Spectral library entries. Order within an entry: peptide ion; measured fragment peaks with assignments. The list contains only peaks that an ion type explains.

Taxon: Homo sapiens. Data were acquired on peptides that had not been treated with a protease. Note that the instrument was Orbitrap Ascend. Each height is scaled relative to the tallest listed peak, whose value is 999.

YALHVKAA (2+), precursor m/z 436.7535
110.071, 214 = immonium H
136.076, 999 = immonium Y
161.092, 125 = y2
207.113, 798 = a2
209.140, 127 = int(HV-CO)
223.155, 61 = int(LH-CO)
228.171, 123 = int(VK)
234.124, 33 = b4-H2O++
235.108, 340 = b2
237.135, 159 = int(HV)
251.150, 221 = int(LH)
289.187, 279 = y3
322.188, 199 = int(ALH)
350.219, 234 = int(LHV)
356.712, 37 = b6++
365.230, 51 = int(HVK)
388.256, 211 = y4
421.257, 161 = int(ALHV)
428.241, 47 = precursor-NH3++
457.258, 95 = a4
478.313, 74 = int(LHVK)
485.251, 156 = b4
525.314, 775 = y5
556.324, 68 = a5
584.320, 218 = b5
638.399, 737 = y6
709.436, 467 = y7
712.414, 58 = b6
765.441, 67 = b7-H2O
783.454, 139 = b7
872.498, 609 = precursor
How sure: near certain

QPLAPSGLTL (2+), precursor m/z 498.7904
132.102, 273 = y1
208.109, 72 = b2-H2O
209.092, 91 = b2-NH3
215.139, 148 = y2-H2O
224.103, 71 = int(PSG-H2O)
233.150, 999 = y2
242.113, 93 = int(PSG)
322.177, 76 = b3-NH3
328.224, 34 = y3-H2O
339.203, 44 = b3
355.197, 200 = int(PSGL)
385.245, 44 = y4-H2O
392.229, 176 = b4-H2O
393.212, 320 = b4-NH3
410.240, 168 = b4
456.244, 181 = int(PSGLT)
472.275, 47 = y5-H2O
569.329, 412 = y6-H2O
576.314, 70 = b6-H2O
577.299, 40 = b6-NH3
587.338, 108 = y6
633.336, 411 = b7-H2O
640.365, 108 = y7-H2O
651.346, 575 = b7
736.437, 163 = a8
746.420, 626 = b8-H2O
753.444, 32 = y8-H2O
764.430, 963 = b8
847.468, 719 = b9-H2O
865.476, 234 = b9
How sure: near certain